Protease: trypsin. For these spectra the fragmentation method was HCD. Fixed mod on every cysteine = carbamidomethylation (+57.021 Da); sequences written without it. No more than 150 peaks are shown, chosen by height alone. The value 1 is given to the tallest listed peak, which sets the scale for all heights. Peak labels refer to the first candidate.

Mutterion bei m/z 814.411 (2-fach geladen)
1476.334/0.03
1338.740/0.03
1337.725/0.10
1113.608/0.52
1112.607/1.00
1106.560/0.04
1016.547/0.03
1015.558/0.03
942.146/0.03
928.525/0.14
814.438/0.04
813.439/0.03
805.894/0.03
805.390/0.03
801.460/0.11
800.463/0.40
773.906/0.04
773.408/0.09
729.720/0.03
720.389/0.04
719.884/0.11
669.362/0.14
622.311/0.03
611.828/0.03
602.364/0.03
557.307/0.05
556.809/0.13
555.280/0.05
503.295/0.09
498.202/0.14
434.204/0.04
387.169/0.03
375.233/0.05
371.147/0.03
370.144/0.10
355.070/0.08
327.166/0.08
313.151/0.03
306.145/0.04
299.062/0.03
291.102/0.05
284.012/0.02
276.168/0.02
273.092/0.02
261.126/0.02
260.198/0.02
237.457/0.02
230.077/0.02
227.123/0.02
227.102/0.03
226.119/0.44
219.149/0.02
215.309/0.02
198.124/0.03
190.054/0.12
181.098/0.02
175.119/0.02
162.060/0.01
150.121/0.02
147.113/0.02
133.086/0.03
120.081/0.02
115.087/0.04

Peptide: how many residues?
Peptide length = 15 residues.

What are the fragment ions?
175.119,y(1) +R
276.168,y(2) +T
375.233,y(3) +V
503.295,y(4) +Q
602.364,y(5) +V
800.463,y(7) +PT
928.525,y(9) +GA
1015.558,y(10) +S
1112.607,y(11) +P
556.809,y(11) 2+
1337.725,y(13) +PQ
669.362,y(13) 2+
719.884,y(14) 2+ +T
190.054,b(1) +(ac)-M(ox)
291.102,b(2) +T
611.828,y(12)-H2O 2+
227.102,b(2)-CH4SO
273.092,b(2)-H2O
370.144,b(3)-H2O
498.202,b(4)-H2O
162.060,a(1)
805.894,precursor-NH3 2+
198.124,int(PQ-CO)
226.119,int(PQ)
313.151,int(QPS)
327.166,int(TPQ)
227.123,int(PQ) iso1
371.147,b(3)-H2O iso1
557.307,y(11) 2+ iso1
720.389,y(14) 2+ iso1
801.460,y(7) iso1
1113.608,y(11) iso1
1338.740,y(13) iso1

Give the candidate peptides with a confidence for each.
(ac)-M(ox)TPQPSGAPTVQVTR (prob. 99%)

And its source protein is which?
Neurogenin-3 (NEUROG3, Q9Y4Z2), residues 1 to 15.

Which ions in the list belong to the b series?
b1 and b2.